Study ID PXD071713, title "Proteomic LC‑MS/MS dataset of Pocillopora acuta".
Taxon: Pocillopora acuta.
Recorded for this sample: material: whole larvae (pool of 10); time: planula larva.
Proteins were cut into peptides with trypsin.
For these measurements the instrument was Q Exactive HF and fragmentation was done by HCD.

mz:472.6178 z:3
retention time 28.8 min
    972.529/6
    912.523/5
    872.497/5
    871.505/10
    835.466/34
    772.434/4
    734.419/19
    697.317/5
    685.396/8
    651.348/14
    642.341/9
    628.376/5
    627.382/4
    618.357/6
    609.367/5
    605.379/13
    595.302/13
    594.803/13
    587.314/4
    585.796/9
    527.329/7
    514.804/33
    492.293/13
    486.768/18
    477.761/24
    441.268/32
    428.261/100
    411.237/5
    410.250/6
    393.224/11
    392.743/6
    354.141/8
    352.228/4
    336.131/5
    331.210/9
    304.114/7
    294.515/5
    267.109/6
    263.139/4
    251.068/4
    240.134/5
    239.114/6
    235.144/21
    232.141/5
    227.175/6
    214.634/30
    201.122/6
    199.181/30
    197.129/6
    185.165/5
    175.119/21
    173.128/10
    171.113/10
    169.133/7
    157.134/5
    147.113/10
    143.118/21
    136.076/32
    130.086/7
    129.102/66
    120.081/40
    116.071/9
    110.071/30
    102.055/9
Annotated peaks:
136.076	imm(Y)
175.119	y1
214.634	y4²⁺
232.141	y2
235.144	a2
263.139	b2
331.210	y3
410.250	y4-H2O
411.237	y4-NH3
428.261	y4
527.329	y5
618.357	b6
628.376	y6
685.396	y7
871.505	b9-H2O
912.523	y10
ID: VYKIGGIGTVPVGR - high, 99%
Modifications: none; Theoretical neutral mass: 1414.8296 Da; Intensity explained: 31%; Cleavages seen: 10 of 13; Precursor neutral mass: 1414.832 Da; Order taken from the database: V1-Y2, K3-I4